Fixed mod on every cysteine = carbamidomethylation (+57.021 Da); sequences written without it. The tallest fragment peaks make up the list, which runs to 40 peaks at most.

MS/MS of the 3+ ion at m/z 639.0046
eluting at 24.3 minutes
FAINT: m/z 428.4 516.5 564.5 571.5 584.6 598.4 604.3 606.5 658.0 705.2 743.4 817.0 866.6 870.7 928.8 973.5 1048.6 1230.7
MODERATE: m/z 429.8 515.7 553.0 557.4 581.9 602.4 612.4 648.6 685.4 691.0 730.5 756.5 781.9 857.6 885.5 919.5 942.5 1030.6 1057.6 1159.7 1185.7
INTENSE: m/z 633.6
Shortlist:
1) RSAIEQAEGDKQSNIIR (secure, 99%)
Elemental formula: C78H135N27O29; Theoretical neutral mass: 1913.9919 Da; Precursor mass error: +0.0 ppm; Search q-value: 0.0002; Order not fixed by the main ion series: R1-I4, S13-R17
Assigned peaks: 428.4 = b4, 557.4 = b5, 571.5 = y10-H2O^2, 602.4 = y5, 648.6 = b12-H2O^2, 685.4 = b6, 730.5 = y6, 756.5 = b7, 885.5 = b8, 942.5 = b9, 973.5 = y8, 1030.6 = y9, 1057.6 = b10, 1159.7 = y10, 1185.7 = b11, 1230.7 = y11

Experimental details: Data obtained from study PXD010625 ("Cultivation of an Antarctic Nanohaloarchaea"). Proteins were digested with trypsin. Instrument used: Orbitrap Fusion Lumos. Expect fragment mass errors of up to 0.5 m/z.